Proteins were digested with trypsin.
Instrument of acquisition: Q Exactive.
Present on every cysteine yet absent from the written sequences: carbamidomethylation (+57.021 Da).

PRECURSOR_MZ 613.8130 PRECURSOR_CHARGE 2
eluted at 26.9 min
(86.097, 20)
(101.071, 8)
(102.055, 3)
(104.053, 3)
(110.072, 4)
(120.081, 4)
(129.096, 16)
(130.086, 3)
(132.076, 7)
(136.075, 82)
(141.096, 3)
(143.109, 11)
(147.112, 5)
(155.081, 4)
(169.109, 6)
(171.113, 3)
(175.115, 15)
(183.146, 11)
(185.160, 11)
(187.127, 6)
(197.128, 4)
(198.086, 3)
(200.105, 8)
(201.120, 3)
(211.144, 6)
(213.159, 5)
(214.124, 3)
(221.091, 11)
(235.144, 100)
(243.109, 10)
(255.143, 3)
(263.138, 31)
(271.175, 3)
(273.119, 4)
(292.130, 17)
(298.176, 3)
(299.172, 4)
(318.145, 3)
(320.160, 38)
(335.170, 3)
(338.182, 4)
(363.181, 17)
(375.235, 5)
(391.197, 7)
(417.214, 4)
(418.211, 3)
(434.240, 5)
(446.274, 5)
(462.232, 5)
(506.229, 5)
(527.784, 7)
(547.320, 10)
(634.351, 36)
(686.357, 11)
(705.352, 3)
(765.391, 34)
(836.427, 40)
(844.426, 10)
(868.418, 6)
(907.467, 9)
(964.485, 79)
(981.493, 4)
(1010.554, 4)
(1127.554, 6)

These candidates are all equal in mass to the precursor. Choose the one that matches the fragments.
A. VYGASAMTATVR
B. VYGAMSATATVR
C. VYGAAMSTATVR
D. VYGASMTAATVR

Answer: C, VYGAAMSTATVR. Matched b and y ions: 10 for A, 10 for B, 13 for C and 9 for D.

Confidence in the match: 99%
Annotation:
* 235.14 = a2+
* 136.08 = immonium Y
* 964.49 = y10+
* 836.43 = y8+
* 320.16 = b3+
* 634.35 = y6+
* 765.39 = y7+
* 263.14 = b2+
* 292.13 = internal YGA
* 221.09 = internal YG
* 547.32 = y5+
* 907.47 = y9+
* 200.11 = internal GAA
* 391.20 = b4+
* 1127.55 = y11+
* 434.24 = a5+
* 462.23 = b5+
* 446.27 = y4+
* 375.24 = y3+
* 104.05 = immonium M